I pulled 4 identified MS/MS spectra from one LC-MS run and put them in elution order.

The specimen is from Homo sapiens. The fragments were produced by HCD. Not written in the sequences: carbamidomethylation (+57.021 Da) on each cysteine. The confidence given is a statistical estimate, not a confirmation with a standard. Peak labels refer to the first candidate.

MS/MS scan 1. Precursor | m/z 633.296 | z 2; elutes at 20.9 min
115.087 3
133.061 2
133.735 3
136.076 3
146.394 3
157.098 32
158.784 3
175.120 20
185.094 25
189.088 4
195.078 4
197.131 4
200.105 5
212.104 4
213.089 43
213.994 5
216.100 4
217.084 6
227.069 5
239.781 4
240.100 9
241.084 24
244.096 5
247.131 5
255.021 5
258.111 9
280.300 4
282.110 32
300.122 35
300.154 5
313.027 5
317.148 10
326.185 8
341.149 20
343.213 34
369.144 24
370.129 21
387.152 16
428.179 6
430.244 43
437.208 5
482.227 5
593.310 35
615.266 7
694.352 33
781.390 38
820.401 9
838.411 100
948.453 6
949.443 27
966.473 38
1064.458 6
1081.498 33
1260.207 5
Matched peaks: 136.076 -> imm. Y | 157.098 -> a2 | 175.120 -> y1 | 185.094 -> b2 | 189.088 -> internal-ST | 213.089 -> internal-PD | 216.100 -> internal-DQ-CO | 244.096 -> internal-DQ | 282.110 -> b3-H2O | 300.122 -> b3 | 326.185 -> y3-NH3 | 341.149 -> internal-PDQ | 343.213 -> y3 | 428.179 -> b4 | 430.244 -> y4 | 593.310 -> y5 | 694.352 -> y6 | 781.390 -> y7 | 820.401 -> y8-H2O | 838.411 -> y8 | 948.453 -> y9-H2O | 949.443 -> y9-NH3 | 966.473 -> y9 | 1081.498 -> y10
Candidate peptides:
1. SPDQGSTYSPAR	0.99
Intensity explained: 75%; Bond coverage: 9 of 11; Protein: Chloride channel CLIC-like protein 1 (CLCC1, Q96S66); Neutral mass: 1264.577 Da; Order not shown by the fragments: S1-P2, P10-A11

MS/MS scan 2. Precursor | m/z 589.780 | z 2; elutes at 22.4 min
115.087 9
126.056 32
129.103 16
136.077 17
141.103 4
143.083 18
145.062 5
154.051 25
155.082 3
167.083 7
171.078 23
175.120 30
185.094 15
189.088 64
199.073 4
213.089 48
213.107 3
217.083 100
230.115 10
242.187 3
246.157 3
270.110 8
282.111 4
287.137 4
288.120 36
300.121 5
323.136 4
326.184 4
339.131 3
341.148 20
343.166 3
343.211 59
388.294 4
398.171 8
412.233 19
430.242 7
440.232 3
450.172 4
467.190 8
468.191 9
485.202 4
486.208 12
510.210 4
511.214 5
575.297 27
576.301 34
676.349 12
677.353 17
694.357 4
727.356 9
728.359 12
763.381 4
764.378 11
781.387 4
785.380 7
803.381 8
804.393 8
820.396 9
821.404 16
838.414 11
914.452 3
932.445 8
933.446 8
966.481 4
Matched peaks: 136.077 -> imm. Y | 175.120 -> y1 | 185.094 -> a2 | 213.089 -> b2 | 246.157 -> y2 | 323.136 -> b3-H2O | 326.184 -> y3-NH3 | 341.148 -> b3 | 343.211 -> y3 | 398.171 -> b4 | 412.233 -> y4-H2O | 430.242 -> y4 | 467.190 -> b5-H2O | 485.202 -> b5 | 575.297 -> y5-H2O | 676.349 -> y6-H2O | 694.357 -> y6 | 763.381 -> y7-H2O | 781.387 -> y7 | 820.396 -> y8-H2O | 838.414 -> y8 | 966.481 -> y9
Candidate peptides:
1. PDQGSTYSPAR	0.99
Intensity explained: 36%; Bond coverage: 8 of 10; Protein: Chloride channel CLIC-like protein 1 (CLCC1, Q96S66); Neutral mass: 1177.545 Da; Order not shown by the fragments: P1-D2, T6-Y7

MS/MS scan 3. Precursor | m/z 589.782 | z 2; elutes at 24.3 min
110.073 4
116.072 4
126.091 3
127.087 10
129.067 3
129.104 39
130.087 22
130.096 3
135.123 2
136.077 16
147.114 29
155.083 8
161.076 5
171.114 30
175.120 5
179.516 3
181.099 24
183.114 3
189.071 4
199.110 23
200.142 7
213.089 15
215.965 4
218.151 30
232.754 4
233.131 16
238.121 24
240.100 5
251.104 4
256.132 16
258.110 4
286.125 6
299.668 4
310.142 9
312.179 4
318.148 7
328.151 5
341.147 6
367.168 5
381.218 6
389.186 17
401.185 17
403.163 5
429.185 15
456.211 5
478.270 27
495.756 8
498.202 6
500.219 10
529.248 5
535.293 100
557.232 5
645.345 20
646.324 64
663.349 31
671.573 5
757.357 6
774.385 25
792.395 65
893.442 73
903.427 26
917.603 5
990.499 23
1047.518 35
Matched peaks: 127.087 -> internal-GP-CO | 129.104 -> y1-H2O | 130.087 -> y1-NH3 | 136.077 -> imm. Y | 147.114 -> y1 | 155.083 -> internal-GP | 161.076 -> a2 | 171.114 -> internal-PT-CO | 181.099 -> internal-PT-H2O | 189.071 -> b2 | 199.110 -> internal-PT | 200.142 -> y2-H2O | 218.151 -> y2 | 238.121 -> internal-GPT-H2O | 240.100 -> internal-EQ-H2O | 256.132 -> internal-GPT | 258.110 -> internal-EQ | 286.125 -> b3 | 310.142 -> internal-PTE-H2O | 318.148 -> internal-GPY | 328.151 -> internal-PTE | 381.218 -> y3 | 389.186 -> internal-GPYA | 456.211 -> internal-PTEQ | 478.270 -> y4 | 495.756 -> y9++ | 498.202 -> b5-H2O | 535.293 -> y5 | 646.324 -> y6-NH3 | 663.349 -> y6 | 774.385 -> y7-H2O | 792.395 -> y7 | 893.442 -> y8 | 990.499 -> y9 | 1047.518 -> y10
Candidate peptides:
1. MGPTEQGPYAK	0.99
Intensity explained: 79%; Bond coverage: 10 of 10; Protein: Chloride channel CLIC-like protein 1 (CLCC1, Q96S66); Neutral mass: 1177.549 Da; Order not shown by the fragments: none

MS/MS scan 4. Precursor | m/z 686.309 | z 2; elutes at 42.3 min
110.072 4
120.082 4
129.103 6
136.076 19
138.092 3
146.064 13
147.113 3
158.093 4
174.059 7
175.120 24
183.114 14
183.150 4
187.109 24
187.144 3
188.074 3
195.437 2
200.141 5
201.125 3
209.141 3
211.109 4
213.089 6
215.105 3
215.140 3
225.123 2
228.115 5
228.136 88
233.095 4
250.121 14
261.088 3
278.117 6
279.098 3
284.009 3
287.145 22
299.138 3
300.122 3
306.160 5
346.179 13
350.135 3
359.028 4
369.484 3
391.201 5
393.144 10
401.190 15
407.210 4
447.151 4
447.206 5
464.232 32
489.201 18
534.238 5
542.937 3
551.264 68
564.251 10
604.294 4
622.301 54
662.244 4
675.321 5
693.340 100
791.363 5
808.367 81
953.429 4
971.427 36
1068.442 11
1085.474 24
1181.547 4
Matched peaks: 136.076 -> imm. Y | 146.064 -> a1 | 158.093 -> y1-NH3 | 174.059 -> b1 | 175.120 -> y1 | 200.141 -> internal-LN-CO | 228.136 -> internal-LN | 250.121 -> internal-NY-CO | 278.117 -> internal-NY | 279.098 -> internal-YD | 287.145 -> b2 | 306.160 -> y2 | 350.135 -> internal-YDA | 391.201 -> internal-LNY | 393.144 -> internal-NYD | 401.190 -> b3 | 407.210 -> y3 | 447.206 -> y4-NH3 | 464.232 -> y4 | 534.238 -> y5-NH3 | 551.264 -> y5 | 564.251 -> b4 | 604.294 -> y6-H2O | 622.301 -> y6 | 693.340 -> y7 | 808.367 -> y8 | 953.429 -> y9-H2O | 971.427 -> y9 | 1068.442 -> y10-NH3 | 1085.474 -> y10
Candidate peptides:
1. (ac)-MLNYDAASGTMR	0.99
Intensity explained: 79%; Bond coverage: 11 of 11; Protein: Chloride channel CLIC-like protein 1 (CLCC1, Q96S66); Neutral mass: 1370.603 Da; Order not shown by the fragments: none